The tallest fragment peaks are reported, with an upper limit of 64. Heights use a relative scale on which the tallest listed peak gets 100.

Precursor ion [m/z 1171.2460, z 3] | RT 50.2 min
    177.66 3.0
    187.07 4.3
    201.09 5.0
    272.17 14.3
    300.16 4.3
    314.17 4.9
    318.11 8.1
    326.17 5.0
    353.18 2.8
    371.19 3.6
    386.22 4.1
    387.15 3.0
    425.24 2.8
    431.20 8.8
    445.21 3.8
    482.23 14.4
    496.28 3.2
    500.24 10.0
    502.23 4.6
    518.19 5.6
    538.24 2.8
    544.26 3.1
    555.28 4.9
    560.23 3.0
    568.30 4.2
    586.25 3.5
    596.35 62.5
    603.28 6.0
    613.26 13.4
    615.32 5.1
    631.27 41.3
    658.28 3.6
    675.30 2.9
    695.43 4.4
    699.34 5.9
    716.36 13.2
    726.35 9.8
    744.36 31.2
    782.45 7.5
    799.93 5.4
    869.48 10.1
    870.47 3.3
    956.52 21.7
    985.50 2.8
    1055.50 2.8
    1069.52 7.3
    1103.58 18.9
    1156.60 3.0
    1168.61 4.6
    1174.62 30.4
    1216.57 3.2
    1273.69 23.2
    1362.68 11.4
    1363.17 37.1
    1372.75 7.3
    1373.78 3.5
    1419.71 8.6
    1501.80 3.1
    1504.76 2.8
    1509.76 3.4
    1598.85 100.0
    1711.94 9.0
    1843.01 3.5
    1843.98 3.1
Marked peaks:
658.28	b6-17
675.30	b6
1362.68	y24(2+)
First choice: FDQNGLIPALAMDHITHEPLMLAYMNAESLR, uncertain
Observed mass: 3510.716 Da
Probable co-eluting peptide: EAIGEMLPEVVAFSSSVPLNPR/2 at m/z 1171.61, with b2 201.09, y2 272.17, b3 314.17, b4 371.19, y5 596.35, b6 631.27, b7 744.36, y7 782.45, y8 869.48, y9 956.52, b10 1069.52, y10 1103.58, y11 1174.62, y12 1273.69, y13 1372.75, y14 1501.80, y15 1598.85, y16 1711.94

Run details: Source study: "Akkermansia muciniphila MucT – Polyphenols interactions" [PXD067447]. Sample origin: Akkermansia muciniphila ATCC BAA-835. Sample conditions: strain: MucT (ATCC BAA-835); material: cells; medium: basal medium; treatment: vehicle control; time: 21 h. enzyme=trypsin. For these measurements the instrument was Orbitrap Exploris 480 and fragmentation was done by HCD.